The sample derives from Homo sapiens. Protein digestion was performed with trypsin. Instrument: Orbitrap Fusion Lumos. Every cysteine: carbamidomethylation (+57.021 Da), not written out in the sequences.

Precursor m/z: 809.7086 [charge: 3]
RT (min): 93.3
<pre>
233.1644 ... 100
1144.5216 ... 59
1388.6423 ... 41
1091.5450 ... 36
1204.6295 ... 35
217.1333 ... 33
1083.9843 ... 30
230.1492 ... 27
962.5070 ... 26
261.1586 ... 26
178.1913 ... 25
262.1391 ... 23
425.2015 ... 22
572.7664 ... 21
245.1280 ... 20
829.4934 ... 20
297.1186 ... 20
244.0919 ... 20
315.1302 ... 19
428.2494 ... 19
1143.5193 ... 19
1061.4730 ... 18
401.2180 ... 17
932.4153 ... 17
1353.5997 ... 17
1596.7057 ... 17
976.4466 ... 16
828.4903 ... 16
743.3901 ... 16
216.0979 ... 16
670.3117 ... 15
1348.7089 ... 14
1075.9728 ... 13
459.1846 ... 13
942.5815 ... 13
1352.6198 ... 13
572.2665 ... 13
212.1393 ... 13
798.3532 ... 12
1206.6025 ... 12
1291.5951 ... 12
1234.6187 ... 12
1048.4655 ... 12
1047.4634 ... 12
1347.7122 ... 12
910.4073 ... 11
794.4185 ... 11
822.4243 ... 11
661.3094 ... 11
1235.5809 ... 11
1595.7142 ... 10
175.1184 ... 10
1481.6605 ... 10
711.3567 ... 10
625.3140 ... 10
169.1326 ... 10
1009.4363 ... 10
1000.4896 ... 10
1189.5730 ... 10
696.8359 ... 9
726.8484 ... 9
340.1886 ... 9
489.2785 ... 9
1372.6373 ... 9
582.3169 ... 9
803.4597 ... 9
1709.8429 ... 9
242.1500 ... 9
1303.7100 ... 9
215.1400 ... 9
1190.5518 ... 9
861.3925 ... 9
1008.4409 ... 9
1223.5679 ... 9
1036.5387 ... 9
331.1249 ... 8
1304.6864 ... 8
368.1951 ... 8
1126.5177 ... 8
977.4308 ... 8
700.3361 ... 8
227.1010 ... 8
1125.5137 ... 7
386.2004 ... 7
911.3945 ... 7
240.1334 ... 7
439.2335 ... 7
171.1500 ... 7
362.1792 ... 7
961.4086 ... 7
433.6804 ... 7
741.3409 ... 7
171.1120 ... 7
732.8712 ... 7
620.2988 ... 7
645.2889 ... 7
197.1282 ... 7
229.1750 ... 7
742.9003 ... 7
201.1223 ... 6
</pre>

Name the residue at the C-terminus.
K (lysine).

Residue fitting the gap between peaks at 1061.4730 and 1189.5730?
A residue mass of 128.0950, that of lysine (K), matches the observed gap of 128.1000.

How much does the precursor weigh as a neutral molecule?
Computed: 2426.104 Da. Method: (m/z − 1.00728) × 3.

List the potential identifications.
FLSQDQINEYKECFSLYDK
Probability: 0.99

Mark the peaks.
233.1644  a2
261.1586  b2
262.1391  y2
331.1249  int(SQD)
425.2015  y3
459.1846  int(SQDQ)
625.3140  y5
741.3409  y11++
798.3532  y12++
910.4073  y14-NH3++
932.4153  y7
976.4466  y15++
1061.4730  y8
1083.9843  y17++
1189.5730  y9
1352.6198  y10
1481.6605  y11
1595.7142  y12
1596.7057  y12 13C

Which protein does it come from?
Calmodulin-like protein 4 (CALML4, Q96GE6), residues 47 to 65.